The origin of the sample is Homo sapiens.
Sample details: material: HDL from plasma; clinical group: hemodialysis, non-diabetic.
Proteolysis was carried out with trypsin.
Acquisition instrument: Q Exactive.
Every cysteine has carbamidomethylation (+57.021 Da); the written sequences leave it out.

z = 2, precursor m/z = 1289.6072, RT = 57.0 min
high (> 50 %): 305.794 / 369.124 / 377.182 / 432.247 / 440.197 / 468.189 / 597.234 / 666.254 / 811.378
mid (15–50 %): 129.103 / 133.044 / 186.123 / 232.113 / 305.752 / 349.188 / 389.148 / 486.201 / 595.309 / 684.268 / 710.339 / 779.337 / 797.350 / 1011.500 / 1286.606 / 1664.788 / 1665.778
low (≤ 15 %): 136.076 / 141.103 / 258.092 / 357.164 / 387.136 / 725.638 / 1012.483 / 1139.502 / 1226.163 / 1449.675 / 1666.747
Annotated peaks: 432.247 y4; 595.309 y5; 710.339 y6; 811.378 y7; 1011.500 y9; 1286.606 y11; 1449.675 y12; 1664.788 y14; 387.136 b3; 486.201 b4; 369.124 b3-18; 468.189 b4-18; 597.234 b5-18; 684.268 b6-18; 797.350 b7-18; 186.123 int GK; 258.092 int PC; 349.188 int YGK; 377.182 int FQT; 389.148 int CVE; 133.044 imm. C(cam); 136.076 imm. Y; 1665.778 y14 iso1
Best candidate: EPCVESLVSQYFQTVTDYGKDL
Reliability: fairly high, 90%
Modifications: only the fixed ones
Chemical formula: C114H172N26O40S
Calculated mass: 2577.1945 Da
Matched intensity: 68%
Cleavages seen: 10 of 21
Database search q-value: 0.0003
Protein: Apolipoprotein A-II (APOA2, P02652)
Location: 27-48
Protein's organism: Homo sapiens
Termini: one end was not made by the enzyme